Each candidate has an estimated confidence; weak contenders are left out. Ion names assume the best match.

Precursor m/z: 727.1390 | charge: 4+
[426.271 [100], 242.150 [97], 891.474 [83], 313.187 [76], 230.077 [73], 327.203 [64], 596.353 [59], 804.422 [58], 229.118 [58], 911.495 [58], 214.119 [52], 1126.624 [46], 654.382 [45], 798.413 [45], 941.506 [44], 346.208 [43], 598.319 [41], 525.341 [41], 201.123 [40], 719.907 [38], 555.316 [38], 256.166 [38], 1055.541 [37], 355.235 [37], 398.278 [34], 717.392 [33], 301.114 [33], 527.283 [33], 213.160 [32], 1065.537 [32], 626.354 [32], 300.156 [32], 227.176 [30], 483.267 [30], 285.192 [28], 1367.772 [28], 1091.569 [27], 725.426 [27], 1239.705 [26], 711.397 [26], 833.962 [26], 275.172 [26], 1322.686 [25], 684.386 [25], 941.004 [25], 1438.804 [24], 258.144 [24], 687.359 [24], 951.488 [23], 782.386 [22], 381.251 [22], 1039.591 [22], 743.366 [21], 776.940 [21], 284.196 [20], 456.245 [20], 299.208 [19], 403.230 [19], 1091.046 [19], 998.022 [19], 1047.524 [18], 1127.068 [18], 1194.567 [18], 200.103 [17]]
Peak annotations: 275.172 y2+ +QK; 346.208 y3+ +A; 483.267 y4+ +H; 596.353 y5+ +L; 798.413 y7+ +SD; 1039.591 y9+ +KL; 1126.624 y10+ +S; 1239.705 y11+ +L; 1367.772 y13+ +GA; 684.386 y13++; 1438.804 y14+ +A; 719.907 y14++; 833.962 y16++ +DL; 891.474 y17++ +D; 941.004 y18++ +V; 1055.541 y20++ +N[Deamidated]N; 242.150 b3+ +VAA; 313.187 b4+ +A; 426.271 b5+ +L; 525.341 b6+ +V; 654.382 b7+ +E; 725.426 b8+ +A; 911.495 b10+ +AN[Deamidated]; 998.022 b21++; 258.144 y2-NH3+; 711.397 y14-NH3++; 285.192 a4+; 398.278 a5+; 200.103 int AQ; 201.123 int LS; 213.160 int LV; 214.119 int NV; 229.118 int VE; 230.077 int N[Deamidated]N; 256.166 int AAL; 284.196 int ALV; 300.156 int VEA; 301.114 int AN[Deamidated]N; 327.203 int AAAL; 355.235 int AALV; 941.506 y18++ isotope
Candidate peptides:
  VAAALVEAAN[Deamidated]NVDDLAGALSKLSDLHAQK (tentative, 60%)
  VAAALVEAANN[Deamidated]VDDLAGALSKLSDLHAQK (speculative, 25%)
  VAAALVEAANNVDDLAGALSKLSDLHAQK as its M+1 isotope (speculative, 10%)

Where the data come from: Species of origin: Taeniopygia guttata. Recorded for this sample: run type: fraction series; extract: RIPA buffer protein extract, SDS-PAGE in-gel tryptic digest. The protein sample was treated with trypsin for digestion. Acquired on Q Exactive with HCD.